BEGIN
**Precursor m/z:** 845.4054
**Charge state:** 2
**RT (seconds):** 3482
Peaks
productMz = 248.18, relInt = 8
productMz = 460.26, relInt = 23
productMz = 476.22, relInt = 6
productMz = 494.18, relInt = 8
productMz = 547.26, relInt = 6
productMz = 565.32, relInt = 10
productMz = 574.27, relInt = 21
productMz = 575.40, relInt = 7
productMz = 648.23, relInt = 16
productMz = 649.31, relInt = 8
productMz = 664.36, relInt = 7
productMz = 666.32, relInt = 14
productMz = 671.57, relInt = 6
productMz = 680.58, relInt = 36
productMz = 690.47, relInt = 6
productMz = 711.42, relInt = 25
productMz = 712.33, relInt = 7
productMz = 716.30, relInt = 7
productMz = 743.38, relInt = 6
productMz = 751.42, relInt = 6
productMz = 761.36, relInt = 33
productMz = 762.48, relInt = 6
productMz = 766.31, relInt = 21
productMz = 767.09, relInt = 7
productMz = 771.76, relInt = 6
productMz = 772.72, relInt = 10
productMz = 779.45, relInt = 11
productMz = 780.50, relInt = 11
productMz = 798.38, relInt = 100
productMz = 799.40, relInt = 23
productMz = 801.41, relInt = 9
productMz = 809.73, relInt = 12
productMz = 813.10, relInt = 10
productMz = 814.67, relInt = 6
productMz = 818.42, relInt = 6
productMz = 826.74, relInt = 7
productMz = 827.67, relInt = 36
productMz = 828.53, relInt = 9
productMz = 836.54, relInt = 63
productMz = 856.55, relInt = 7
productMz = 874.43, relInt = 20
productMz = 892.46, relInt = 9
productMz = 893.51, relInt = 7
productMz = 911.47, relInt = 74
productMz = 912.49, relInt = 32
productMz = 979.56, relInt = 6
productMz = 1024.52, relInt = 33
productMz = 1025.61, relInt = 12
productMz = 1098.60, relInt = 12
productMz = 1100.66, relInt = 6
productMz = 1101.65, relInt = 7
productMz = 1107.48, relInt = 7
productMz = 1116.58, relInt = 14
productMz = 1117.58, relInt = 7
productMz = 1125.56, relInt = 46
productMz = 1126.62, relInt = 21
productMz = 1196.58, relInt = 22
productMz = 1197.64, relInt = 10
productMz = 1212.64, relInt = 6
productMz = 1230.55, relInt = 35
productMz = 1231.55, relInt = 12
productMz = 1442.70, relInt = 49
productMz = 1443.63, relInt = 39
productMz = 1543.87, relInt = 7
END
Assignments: 248.18 is y2 +TK, 460.26 is y4 +PD, 574.27 is y5 +N, 711.42 is y6 +H, 798.38 is y7 +S, 911.47 is y8 +I, 1024.52 is y9 +I, 1125.56 is y10 +T, 1196.58 is y11 +A, 680.58 is y12^2 +Y, 766.31 is y14^2 +GD, 494.18 is b5, 565.32 is b6 +A, 666.32 is b7 +T, 779.45 is b8 +I, 892.46 is b9 +I, 979.56 is b10 +S, 1116.58 is b11 +H, 1230.55 is b12 +N, 664.36 is b13^2 +P, 1442.70 is b14 +D, 1543.87 is b15 +T, 1107.48 is y10-H2O, 476.22 is b5-H2O, 547.26 is b6-H2O, 648.23 is b7-H2O, 761.36 is b8-H2O, 874.43 is b9-H2O, 1098.60 is b11-H2O, 1212.64 is b12-H2O, 751.42 is a8, 836.54 is parent-H2O^2, 575.40 is y5 iso1, 649.31 is b7-H2O iso1, 712.33 is y6 iso1, 762.48 is b8-H2O iso1, 799.40 is y7 iso1, 912.49 is y8 iso1, 1025.61 is y9 iso1, 1117.58 is b11 iso1, 1126.62 is y10 iso1, 1197.64 is y11 iso1, 1231.55 is b12 iso1, 1443.63 is b14 iso1
Interpretation: ASGDYATIISHNPDTK (secure, 99%)
Modifications: none
Intensity explained: 84%
Bond coverage: 13 of 15
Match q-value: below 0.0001
Stretches of unproven order: A1-S2, G3-D4

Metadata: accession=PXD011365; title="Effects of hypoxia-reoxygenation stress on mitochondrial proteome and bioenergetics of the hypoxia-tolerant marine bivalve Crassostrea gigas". Derived from Magallana gigas. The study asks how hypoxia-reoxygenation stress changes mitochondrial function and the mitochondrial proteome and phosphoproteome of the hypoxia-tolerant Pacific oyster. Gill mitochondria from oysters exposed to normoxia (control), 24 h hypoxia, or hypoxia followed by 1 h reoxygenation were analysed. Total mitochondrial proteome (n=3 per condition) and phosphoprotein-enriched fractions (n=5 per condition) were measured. Sample details: material: gill mitochondria; extract: phosphoprotein-enriched mitochondrial proteins. The peptides come from proteins digested with trypsin. Tandem mass spectra were obtained by CID. Low-resolution MS/MS; allow 0.5 m/z on fragment masses.